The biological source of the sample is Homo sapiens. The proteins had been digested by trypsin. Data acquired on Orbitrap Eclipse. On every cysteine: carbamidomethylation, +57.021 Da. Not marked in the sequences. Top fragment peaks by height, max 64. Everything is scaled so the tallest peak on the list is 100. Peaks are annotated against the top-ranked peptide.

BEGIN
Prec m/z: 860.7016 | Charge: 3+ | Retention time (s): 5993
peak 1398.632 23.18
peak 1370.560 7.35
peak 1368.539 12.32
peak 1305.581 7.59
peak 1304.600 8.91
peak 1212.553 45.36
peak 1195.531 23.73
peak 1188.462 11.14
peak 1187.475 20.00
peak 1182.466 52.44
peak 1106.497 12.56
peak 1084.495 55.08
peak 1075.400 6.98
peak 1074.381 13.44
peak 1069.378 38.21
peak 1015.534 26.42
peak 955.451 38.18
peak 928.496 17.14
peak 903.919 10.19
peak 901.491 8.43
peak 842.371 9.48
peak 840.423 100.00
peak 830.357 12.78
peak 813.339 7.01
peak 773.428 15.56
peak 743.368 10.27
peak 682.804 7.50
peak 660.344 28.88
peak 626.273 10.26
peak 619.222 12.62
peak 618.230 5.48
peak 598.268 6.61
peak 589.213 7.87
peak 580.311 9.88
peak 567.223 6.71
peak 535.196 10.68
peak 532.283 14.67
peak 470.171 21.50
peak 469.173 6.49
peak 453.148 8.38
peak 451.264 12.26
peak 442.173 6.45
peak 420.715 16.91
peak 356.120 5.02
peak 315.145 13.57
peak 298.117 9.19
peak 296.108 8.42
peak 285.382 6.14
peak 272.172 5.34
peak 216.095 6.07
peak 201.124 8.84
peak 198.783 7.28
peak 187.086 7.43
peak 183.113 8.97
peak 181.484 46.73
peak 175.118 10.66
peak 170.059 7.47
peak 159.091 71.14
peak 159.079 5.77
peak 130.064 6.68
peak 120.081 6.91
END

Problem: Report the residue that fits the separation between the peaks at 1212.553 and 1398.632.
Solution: Spacing 186.079 -> tryptophan (W), residue mass 186.079.

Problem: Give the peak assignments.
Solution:
y1 +R	175.118
y3 +YI	451.264
y4 +E	580.311
y5 +Y	743.368
y6 +P	840.423
y6²⁺	420.715
y7 +D	955.451
y8 +E	1084.495
y9 +Q	1212.553
y10 +W	1398.632
b4	567.223
b8	1069.378
b8²⁺	535.196
b9 +L	1182.466
b10 +W	1368.539
y9-NH3	1195.531
y9-NH3²⁺	598.268
a2	296.108
int(WQ)	315.145
Imm-W	159.091

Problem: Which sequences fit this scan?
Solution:
1) CYKDEDEELWQEDPYEYIR, confident

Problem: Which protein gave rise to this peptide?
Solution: Importin-8 (IPO8, O15397), residues 360 to 378.